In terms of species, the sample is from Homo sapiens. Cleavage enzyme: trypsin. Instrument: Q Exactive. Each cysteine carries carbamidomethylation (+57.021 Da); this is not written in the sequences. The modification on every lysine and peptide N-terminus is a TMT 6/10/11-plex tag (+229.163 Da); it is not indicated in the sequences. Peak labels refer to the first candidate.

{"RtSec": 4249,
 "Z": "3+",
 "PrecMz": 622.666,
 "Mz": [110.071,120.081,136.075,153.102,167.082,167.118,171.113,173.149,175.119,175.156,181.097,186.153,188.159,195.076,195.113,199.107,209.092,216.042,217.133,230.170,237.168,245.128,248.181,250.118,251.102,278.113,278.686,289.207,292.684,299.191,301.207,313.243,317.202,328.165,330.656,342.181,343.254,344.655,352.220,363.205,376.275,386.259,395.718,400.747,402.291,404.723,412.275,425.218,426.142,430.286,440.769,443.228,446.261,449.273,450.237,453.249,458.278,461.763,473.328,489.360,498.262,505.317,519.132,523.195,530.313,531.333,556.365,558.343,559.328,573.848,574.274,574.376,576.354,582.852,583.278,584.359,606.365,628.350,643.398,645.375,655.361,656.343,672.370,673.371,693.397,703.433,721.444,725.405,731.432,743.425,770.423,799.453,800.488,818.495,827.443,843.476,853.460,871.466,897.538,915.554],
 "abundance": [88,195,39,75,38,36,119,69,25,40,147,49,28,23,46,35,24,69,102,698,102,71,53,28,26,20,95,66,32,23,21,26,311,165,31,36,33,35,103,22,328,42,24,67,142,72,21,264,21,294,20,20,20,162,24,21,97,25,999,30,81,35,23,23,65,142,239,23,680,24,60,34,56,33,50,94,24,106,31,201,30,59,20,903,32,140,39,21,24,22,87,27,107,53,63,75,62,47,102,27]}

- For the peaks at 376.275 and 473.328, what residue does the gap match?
  The residue mass of proline (P) is 97.053, which matches the gap of 97.053.

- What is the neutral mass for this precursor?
  The neutral mass is 1864.976 Da, from (m/z − 1.00728) × 3.

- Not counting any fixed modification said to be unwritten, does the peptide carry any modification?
  Yes. The peptide carries the following: phosphorylation on T10.

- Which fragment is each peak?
  376.275 (y1 +K), 473.328 (y2 +P), 237.168 (y2²⁺), 498.262 (y6²⁺), 317.202 (b1 +S), 430.286 (b2 +L), 559.328 (b3 +E), 673.371 (b4 +N), 770.423 (b5 +P), 871.466 (b6 +T), 556.365 (y3-H3PO4), 278.686 (y3-H3PO4²⁺), 703.433 (y4-H3PO4), 352.220 (y4-H3PO4²⁺), 800.488 (y5-H3PO4), 400.747 (y5-H3PO4²⁺), 897.538 (y6-H3PO4), 449.273 (y6-H3PO4²⁺), 412.275 (b2-H2O), 655.361 (b4-H2O), 656.343 (b4-NH3), 853.460 (b6-H2O), 289.207 (a1), 402.291 (a2), 531.333 (a3), 645.375 (a4), 843.476 (a6), 167.118 (int(PP-CO)), 171.113 (int(PT-CO)), 181.097 (int(PT-H2O)), 195.113 (int(PP)), 199.107 (int(PT)), 217.133 (int(PF-CO)), 245.128 (int(PF)), 342.181 (int(PPF)), 426.142 (int(PFT[Phospho])), 443.228 (int(TPPF)), 523.195 (int(PPFT[Phospho])), 120.081 (Imm-F), 230.170 (whole tag)

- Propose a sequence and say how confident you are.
  SLENPTPPFT[Phospho]PK
Estimated confidence: 99%
Could also be: none close